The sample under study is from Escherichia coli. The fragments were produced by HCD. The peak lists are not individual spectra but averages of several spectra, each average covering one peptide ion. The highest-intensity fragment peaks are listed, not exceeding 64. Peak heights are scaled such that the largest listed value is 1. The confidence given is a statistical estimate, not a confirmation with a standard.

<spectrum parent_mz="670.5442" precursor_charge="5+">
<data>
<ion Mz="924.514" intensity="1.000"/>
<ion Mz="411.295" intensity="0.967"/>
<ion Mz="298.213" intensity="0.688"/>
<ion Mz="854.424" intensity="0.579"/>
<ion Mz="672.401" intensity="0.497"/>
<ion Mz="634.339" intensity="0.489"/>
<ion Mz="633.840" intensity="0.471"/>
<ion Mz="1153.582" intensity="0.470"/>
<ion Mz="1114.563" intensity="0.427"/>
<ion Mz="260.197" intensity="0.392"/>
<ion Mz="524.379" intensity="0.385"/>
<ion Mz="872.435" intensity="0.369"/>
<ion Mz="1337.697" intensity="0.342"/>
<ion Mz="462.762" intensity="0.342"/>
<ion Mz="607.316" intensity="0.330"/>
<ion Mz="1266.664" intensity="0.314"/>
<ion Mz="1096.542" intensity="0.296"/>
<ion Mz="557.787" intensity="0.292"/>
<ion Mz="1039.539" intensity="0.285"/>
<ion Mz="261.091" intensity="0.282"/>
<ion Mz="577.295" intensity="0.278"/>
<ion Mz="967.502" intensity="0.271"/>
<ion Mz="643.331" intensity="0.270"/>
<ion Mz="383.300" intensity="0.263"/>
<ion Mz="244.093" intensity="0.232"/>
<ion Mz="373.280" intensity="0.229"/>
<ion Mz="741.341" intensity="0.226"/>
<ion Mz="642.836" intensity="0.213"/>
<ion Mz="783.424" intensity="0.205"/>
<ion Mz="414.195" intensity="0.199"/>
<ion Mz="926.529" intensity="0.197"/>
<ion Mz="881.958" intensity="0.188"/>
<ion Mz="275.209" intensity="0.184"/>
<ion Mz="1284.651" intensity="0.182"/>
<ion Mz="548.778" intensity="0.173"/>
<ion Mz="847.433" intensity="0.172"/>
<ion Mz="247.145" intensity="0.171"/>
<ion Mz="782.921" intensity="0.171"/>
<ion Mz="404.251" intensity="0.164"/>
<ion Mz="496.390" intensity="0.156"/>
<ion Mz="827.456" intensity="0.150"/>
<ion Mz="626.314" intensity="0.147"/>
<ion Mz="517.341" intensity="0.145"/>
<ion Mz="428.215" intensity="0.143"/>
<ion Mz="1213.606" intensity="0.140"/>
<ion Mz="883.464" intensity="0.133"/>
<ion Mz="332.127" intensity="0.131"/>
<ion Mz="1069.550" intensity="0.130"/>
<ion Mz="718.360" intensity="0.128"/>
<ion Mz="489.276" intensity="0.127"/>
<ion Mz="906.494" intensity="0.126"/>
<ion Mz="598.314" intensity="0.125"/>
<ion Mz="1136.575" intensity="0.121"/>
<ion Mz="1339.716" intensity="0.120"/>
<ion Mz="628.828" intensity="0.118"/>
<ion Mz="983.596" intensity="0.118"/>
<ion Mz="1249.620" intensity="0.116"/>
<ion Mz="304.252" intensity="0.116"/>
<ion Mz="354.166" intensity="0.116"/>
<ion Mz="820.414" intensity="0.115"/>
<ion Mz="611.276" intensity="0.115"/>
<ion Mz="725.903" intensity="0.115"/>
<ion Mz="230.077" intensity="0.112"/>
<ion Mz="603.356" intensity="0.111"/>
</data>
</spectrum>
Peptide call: E[-18.0106]LGTKDDLLEVAM[+15.9949]ELENIALNDPYFIEKK
Assignment confidence: 0.99
Runners-up: none
PTMs: cyclisation to pyroglutamate on E1 and oxidation on M13; Chemical formula: C150H238N34O50S; Theoretical neutral mass: 3347.6847 Da; Matched intensity: 55%; Taxon: Escherichia coli
Peaks accounted for: 924.514 (y_7); 298.213 (internal IAL); 854.424 (b_8); 634.339 (b_12++ isotope); 633.840 (b_12++); 1153.582 (y_9); 1337.697 (y_11); 462.762 (y_7++); 1266.664 (b_12); 1096.542 (b_10); 1039.539 (y_8); 577.295 (y_9++); 967.502 (b_9); 244.093 (internal EN); 741.341 (b_7); 783.424 (y_13++ isotope); 414.195 (internal ALND); 275.209 (y_2); 548.778 (b_10++); 847.433 (y_14++); 247.145 (b_5-H2O++); 782.921 (y_13++); 404.251 (y_3); 827.456 (y_6); 626.314 (b_6); 517.341 (y_4); 428.215 (internal ENIA); 906.494 (y_7-H2O); 598.314 (b_11++); 1136.575 (y_9-NH3); 1249.620 (b_12-NH3); 725.903 (y_12++); 230.077 (internal ND)